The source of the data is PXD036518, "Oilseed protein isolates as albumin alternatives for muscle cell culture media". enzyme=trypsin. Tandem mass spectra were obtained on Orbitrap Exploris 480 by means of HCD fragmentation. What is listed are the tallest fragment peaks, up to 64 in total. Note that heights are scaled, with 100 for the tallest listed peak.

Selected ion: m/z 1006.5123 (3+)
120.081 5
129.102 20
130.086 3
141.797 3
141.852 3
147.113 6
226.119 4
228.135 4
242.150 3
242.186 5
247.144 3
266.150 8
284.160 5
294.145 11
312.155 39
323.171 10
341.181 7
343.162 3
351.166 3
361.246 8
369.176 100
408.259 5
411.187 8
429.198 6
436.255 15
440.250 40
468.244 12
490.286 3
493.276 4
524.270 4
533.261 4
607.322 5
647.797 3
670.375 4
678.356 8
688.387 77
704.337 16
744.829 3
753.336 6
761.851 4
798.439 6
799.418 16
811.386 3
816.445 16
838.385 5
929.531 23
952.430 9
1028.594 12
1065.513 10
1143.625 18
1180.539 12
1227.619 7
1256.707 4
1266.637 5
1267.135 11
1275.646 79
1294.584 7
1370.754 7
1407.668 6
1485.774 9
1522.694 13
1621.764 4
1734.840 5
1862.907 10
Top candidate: (pyro)-QSLGVPPQLGNAC(cam)NLDNLDVLQPTETIK (prob. 50%); or (pyro)-QSLGVPPQIGNAC(cam)NLDNLDVLQPTETIK (prob. 50%)
Observed mass: 3016.515 Da
Explained peaks for the first candidate:
* 129.102 = y1-H2O
* 130.086 = y1-NH3
* 147.113 = y1
* 226.119 = int. PQ
* 228.135 = int. NL
* 242.150 = int. QL
* 242.186 = y2-H2O
* 284.160 = a3
* 294.145 = b3-H2O
* 312.155 = b3
* 323.171 = int. PPQ
* 341.181 = a4
* 343.162 = int. NLD
* 351.166 = b4-H2O
* 361.246 = y3
* 369.176 = b4
* 429.198 = int. PTET
* 436.255 = int. PPQL
* 440.250 = a5
* 468.244 = b5
* 490.286 = y4
* 493.276 = int. PPQLG
* 607.322 = int. PPQLGN
* 670.375 = y6-H2O
* 688.387 = y6
* 798.439 = y7-H2O
* 799.418 = y7-NH3
* 816.445 = y7
* 929.531 = y8
* 1028.594 = y9
* 1143.625 = y10
* 1256.707 = y11
* 1266.637 = y23-H2O++
* 1267.135 = y23-NH3++
* 1275.646 = y23++
* 1370.754 = y12
* 1485.774 = y13